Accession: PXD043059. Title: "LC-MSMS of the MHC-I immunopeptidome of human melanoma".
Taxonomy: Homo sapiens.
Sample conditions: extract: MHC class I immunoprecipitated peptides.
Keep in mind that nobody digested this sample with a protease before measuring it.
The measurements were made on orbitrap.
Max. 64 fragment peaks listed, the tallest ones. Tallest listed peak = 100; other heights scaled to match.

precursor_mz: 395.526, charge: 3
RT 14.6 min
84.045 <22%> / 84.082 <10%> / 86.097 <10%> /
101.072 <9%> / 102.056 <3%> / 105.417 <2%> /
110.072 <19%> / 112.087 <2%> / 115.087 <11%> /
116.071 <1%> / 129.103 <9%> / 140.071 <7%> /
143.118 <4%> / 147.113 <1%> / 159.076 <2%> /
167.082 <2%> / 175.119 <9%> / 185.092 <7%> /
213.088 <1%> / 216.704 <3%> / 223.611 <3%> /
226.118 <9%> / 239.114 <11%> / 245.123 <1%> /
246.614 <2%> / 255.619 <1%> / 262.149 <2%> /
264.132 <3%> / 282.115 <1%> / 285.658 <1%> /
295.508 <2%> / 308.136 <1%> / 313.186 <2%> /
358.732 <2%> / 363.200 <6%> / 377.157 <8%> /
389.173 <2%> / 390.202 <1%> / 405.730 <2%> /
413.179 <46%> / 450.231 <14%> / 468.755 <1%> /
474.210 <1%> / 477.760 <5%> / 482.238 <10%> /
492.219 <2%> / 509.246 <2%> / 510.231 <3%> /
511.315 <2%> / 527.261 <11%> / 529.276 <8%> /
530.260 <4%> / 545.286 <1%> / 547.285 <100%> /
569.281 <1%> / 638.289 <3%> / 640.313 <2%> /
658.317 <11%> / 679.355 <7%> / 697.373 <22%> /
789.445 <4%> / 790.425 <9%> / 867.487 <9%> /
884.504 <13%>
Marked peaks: Imm-Q-NH3 = 84.05 | Imm-Q = 101.07 | Imm-H = 110.07 | Imm-R-NH3 = 112.09 | int SP-H2O = 167.08 | y1 = 175.12 | int SP = 185.09 | int PQ = 226.12 | b2 = 239.11 | y2-NH3 = 245.12 | b5-H2O^2+ = 246.61 | b5^2+ = 255.62 | y2 = 262.15 | b3-H2O = 308.14 | y3 = 363.20 | b4 = 413.18 | y4 = 450.23 | a5 = 482.24 | b5-H2O = 492.22 | b5 = 510.23 | y5-H2O = 529.28 | y5-NH3 = 530.26 | y5 = 547.29 | b6 = 638.29 | y6-NH3 = 658.32
Peptide: HTSSPQPSTSR
Reliability: high
Modifications: none; Chemical formula: C47H77N17O19; Calculated monoisotopic mass: 1183.5582 Da; Intensity explained: 62%; Cleavages seen: 8 of 10; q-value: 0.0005; Protein: Activating molecule in BECN1-regulated autophagy protein 1 (AMBRA1, Q9C0C7); Location: 1202-1212; Species: Homo sapiens; Stretches of unproven order: H1-T2